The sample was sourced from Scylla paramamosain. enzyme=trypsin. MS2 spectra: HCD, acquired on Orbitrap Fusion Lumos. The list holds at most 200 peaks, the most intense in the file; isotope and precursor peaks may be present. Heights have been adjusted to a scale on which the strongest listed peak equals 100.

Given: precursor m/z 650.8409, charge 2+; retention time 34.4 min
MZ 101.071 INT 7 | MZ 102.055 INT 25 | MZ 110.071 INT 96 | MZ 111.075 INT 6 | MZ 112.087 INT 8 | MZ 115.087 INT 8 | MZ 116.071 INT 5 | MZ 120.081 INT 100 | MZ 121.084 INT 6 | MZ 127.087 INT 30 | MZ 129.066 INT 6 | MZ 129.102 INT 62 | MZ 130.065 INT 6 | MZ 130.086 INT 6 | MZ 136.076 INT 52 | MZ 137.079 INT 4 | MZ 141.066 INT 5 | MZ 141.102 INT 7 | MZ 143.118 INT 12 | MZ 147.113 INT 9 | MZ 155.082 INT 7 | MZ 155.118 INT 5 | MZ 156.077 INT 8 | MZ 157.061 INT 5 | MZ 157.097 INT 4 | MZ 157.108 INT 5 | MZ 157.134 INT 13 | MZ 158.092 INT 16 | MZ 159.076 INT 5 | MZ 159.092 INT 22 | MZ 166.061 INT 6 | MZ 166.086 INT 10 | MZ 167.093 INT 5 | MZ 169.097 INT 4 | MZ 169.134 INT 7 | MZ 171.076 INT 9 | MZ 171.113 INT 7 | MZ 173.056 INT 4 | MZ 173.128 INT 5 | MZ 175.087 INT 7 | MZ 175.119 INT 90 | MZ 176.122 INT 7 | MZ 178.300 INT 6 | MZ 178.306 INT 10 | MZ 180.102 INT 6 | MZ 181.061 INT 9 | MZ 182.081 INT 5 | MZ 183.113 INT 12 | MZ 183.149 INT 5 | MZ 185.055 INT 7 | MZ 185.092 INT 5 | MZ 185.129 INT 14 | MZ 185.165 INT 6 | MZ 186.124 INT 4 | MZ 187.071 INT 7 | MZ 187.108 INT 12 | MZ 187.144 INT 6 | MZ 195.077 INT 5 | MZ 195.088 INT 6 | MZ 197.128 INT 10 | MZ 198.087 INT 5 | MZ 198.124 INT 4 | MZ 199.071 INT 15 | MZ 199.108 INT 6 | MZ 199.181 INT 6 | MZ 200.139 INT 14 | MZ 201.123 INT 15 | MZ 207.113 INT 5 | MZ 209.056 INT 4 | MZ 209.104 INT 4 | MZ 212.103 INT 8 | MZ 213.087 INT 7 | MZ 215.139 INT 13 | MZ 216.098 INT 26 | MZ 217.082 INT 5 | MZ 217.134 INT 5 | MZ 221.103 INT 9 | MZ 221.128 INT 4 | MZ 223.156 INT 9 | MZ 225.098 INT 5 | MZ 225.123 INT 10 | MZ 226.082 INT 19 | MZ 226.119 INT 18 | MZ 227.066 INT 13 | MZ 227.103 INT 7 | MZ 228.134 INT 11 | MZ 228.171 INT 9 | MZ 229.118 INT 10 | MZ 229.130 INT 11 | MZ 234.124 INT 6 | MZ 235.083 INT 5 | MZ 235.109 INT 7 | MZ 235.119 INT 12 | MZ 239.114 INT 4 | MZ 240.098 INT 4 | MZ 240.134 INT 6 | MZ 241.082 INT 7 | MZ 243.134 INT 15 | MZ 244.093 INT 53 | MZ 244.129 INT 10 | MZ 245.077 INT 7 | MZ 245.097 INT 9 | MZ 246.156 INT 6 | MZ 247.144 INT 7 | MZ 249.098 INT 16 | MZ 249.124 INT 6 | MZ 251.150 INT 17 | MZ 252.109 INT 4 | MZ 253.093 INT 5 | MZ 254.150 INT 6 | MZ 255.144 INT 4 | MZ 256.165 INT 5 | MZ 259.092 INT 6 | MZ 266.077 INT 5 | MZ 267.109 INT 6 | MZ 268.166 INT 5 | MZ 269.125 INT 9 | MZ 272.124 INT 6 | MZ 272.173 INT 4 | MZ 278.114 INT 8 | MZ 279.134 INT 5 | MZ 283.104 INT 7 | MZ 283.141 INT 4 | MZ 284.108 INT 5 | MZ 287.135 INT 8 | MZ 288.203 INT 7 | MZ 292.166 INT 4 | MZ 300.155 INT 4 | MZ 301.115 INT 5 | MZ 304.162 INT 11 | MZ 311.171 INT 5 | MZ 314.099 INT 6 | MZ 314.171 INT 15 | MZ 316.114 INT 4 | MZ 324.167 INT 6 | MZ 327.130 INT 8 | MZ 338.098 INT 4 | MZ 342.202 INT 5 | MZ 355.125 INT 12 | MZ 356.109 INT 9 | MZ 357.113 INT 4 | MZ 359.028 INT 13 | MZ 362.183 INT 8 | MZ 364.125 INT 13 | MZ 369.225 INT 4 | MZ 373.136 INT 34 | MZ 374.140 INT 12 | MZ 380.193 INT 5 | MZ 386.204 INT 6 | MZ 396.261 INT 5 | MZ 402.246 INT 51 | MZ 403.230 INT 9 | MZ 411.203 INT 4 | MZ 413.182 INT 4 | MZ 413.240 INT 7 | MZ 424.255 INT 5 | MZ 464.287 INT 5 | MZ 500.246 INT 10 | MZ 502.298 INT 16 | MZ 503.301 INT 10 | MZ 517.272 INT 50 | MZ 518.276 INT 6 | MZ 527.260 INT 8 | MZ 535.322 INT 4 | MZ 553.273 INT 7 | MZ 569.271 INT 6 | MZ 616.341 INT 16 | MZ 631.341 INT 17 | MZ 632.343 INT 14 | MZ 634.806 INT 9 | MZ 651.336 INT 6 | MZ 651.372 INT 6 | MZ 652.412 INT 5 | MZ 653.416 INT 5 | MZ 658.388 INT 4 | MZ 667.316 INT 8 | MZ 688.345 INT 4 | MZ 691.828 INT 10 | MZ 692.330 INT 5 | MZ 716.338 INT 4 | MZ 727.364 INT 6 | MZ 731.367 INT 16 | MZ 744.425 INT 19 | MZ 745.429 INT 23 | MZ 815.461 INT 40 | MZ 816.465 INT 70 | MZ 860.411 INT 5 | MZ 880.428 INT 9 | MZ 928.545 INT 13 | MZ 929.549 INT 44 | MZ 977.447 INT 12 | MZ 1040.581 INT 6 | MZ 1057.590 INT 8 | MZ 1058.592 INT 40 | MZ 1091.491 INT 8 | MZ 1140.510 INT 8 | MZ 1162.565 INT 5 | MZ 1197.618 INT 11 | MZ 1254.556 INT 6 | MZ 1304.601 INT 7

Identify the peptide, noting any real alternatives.
- NEEIAIEVVER, very high, 99%

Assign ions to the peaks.
175.12 y1, 244.09 b2, 815.46 y7, 373.14 b3, 216.10 a2, 102.06 E immonium, 744.43 y6, 226.08 b2-H2O, 631.34 y5, 502.30 y4, 158.09 y1-NH3, 314.17 internal EIA, 632.34 y5 isotope, 227.07 b2-NH3, 928.55 y8, 355.13 b3-H2O, 374.14 b3 isotope, 304.16 y2, 503.30 y4 isotope, 356.11 b3-NH3, 403.23 y3, 245.10 b2 isotope, 287.14 y2-NH3, 112.09 R-NH3 immonium, 1057.59 y9, 176.12 y1 isotope, 413.24 internal AIEV, 386.20 y3-NH3, 157.11 y1-H2O, 342.20 internal IEV, 357.11 b3-NH3 isotope

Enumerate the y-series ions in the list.
y1, y2, y3, y4, y5, y6, y7, y8 and y9.

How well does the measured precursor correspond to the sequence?
The calculated m/z equals 650.8408; accordingly, the error equals +0.2 ppm.

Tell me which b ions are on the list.
b2 and b3.